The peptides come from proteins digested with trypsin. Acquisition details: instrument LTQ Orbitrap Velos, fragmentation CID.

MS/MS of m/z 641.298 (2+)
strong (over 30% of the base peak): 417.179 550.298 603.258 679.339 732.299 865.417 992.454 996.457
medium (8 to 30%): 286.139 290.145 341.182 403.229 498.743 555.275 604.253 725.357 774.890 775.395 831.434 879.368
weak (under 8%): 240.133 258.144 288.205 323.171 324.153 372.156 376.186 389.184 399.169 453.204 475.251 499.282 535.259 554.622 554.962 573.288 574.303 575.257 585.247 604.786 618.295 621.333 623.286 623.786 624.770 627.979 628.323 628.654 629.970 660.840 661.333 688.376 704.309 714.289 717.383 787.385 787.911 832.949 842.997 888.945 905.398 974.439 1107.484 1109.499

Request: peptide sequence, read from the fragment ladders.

The precursor m/z of 641.298 at charge 2+ translates to a neutral mass of 1280.581 Da.

Reading the y ions from the C-terminus, with water plus a proton (19.018) as the start:
y2 290.145: +271.127 = possibly D + R (order not shown)
y3 403.229: +113.084 = L/I
y4 550.298: +147.069 = F
y5 679.339: +129.041 = E
y6 865.417: +186.078 = W
y7 996.457: +131.040 = M
What is left from the last y ion to MH+: 285.13 = possibly E + R, or V + W (order not shown)

b ladder, starting at 1.007 for a proton, read from the N-terminus:
b(n) 286.139: +285.132 = possibly E + R, or V + W (order not shown)
b(n) 417.179: +131.040 = M
b(n) 603.258: +186.079 = W
b(n) 732.299: +129.041 = E
b(n) 879.368: +147.069 = F
b(n) 992.454: +113.086 = L/I
b(n) 1107.484: +115.030 = D
MH+ minus water minus the last b ion: 156.09 = R

So far the sequence reads [285.132 Da]MWEFLDR, with masses in place of the unread parts. I and L are not distinguished.

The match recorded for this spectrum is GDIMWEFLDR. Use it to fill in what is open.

GDI accounts for the 285.132 gap (calc. 285.132).
The whole peptide comes to 1280.586 Da, against 1280.581 measured.

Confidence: confident, 99%
Fragment matches: 865.417 y(6), 679.339 y(5), 603.258 b(5), 550.298 y(4), 417.179 b(4), 996.457 y(7), 732.299 b(6), 992.454 b(8), 290.145 y(2), 403.229 y(3), 555.275 y(8)^2, 286.139 b(3), 879.368 b(7), 389.184 a(4), 661.333 y(5)-H2O, 1107.484 b(9), 258.144 a(3), 714.289 b(6)-H2O, 585.247 b(5)-H2O, 376.186 int FLD, 399.169 b(4)-H2O, 974.439 b(8)-H2O, 704.309 a(6)